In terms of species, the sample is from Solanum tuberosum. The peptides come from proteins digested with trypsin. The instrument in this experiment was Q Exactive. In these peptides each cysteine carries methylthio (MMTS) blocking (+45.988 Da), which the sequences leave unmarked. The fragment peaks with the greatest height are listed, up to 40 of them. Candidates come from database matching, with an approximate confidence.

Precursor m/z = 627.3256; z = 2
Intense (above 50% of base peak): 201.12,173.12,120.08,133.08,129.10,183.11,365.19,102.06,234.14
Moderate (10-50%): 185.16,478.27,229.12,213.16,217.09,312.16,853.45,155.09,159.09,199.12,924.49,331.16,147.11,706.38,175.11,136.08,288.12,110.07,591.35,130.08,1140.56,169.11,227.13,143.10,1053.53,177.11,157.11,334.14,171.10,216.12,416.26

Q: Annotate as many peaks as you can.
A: 120.08 is F immonium | 183.11 is b2-H2O | 365.19 is y3 | 102.06 is E immonium | 234.14 is y2 | 478.27 is y4 | 312.16 is b3-H2O | 853.45 is y7 | 924.49 is y8 | 147.11 is y1 | 706.38 is y6 | 591.35 is y5 | 1140.56 is y10 | 1053.53 is y9 | 334.14 is internal-AFD

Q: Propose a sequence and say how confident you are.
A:
1. LSEAFDLLMSK (high, 99%)

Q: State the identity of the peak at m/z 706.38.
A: m/z 706.38, ion y6, the last 6 residues (DLLMSK), charge 1+.